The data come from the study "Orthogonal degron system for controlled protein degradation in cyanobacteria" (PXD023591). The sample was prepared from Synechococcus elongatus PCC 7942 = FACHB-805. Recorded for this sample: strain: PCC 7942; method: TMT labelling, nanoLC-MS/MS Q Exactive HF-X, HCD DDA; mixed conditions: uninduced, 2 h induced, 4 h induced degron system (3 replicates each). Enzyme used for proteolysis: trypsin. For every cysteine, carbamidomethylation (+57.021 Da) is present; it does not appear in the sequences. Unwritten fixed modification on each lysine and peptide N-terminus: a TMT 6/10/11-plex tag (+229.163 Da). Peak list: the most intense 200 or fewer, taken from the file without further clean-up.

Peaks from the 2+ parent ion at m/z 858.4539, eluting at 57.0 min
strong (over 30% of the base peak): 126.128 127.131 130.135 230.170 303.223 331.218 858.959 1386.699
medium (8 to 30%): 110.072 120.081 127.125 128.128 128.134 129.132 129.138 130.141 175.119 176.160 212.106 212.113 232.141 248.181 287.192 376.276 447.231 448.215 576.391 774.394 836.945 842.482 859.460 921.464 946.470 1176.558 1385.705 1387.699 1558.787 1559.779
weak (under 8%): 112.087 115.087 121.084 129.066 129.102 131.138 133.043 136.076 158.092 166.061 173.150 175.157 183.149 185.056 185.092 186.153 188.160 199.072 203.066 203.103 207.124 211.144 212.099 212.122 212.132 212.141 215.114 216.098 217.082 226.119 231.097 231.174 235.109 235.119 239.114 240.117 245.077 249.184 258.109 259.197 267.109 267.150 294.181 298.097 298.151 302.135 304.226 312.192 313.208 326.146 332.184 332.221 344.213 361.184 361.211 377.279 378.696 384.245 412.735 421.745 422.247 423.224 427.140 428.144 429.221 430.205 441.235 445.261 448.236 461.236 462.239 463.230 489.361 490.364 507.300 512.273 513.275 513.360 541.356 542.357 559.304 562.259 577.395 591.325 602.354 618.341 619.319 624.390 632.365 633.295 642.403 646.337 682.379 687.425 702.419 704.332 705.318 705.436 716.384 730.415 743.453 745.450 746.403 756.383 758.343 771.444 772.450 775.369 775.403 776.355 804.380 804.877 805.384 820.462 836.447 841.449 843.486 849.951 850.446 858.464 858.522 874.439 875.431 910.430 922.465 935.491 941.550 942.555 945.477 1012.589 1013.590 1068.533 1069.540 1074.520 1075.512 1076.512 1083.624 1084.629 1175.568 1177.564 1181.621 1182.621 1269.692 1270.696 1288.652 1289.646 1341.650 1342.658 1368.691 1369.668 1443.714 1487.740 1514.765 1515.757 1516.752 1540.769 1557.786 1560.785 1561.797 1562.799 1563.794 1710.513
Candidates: {"TPLTEAVAAADSQGR": "90%"}
Mods: only the fixed ones
Precursor mass error: -7.0 ppm
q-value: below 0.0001
Matched peaks: 175.12 -> y1+ | 232.14 -> y2+ | 447.23 -> y4+ | 562.26 -> y5+ | 633.30 -> y6+ | 704.33 -> y7+ | 775.37 -> y8+ | 874.44 -> y9+ | 945.48 -> y10+ | 1074.52 -> y11+ | 1175.57 -> y12+ | 1288.65 -> y13+ | 1385.71 -> y14+ | 331.22 -> b1+ | 541.36 -> b3+ | 642.40 -> b4+ | 771.44 -> b5+ | 842.48 -> b6+ | 941.55 -> b7+ | 1012.59 -> b8+ | 1083.62 -> b9+ | 1269.69 -> b11+ | 158.09 -> y1-NH3+ | 215.11 -> y2-NH3+ | 429.22 -> y4-H2O+ | 430.21 -> y4-NH3+ | 758.34 -> y8-NH3+ | 624.39 -> b4-H2O+ | 303.22 -> a1+ | 513.36 -> a3+ | 743.45 -> a5+ | 849.95 -> precursor-NH3++ | 858.46 -> precursor++ | 258.11 -> AAD internal | 294.18 -> PLT-H2O internal | 302.14 -> TEA internal | 312.19 -> PLT internal | 441.24 -> PLTE internal | 512.27 -> PLTEA internal | 112.09 -> R-NH3 immonium | 230.17 -> whole tag | 126.13 -> tag reporter | 127.13 -> tag reporter | 127.13 -> tag reporter | 128.13 -> tag reporter | 128.13 -> tag reporter | 129.13 -> tag reporter | 129.14 -> tag reporter | 130.14 -> tag reporter | 130.14 -> tag reporter | 131.14 -> tag reporter | 231.17 -> whole tag 13C | 304.23 -> a1+ 13C | 332.22 -> b1+ 13C | 448.24 -> y4+ 13C | 513.28 -> PLTEA internal 13C | 542.36 -> b3+ 13C | 772.45 -> b5+ 13C | 843.49 -> b6+ 13C | 850.45 -> precursor-NH3++ 13C | 942.56 -> b7+ 13C | 1013.59 -> b8+ 13C | 1084.63 -> b9+ 13C | 1270.70 -> b11+ 13C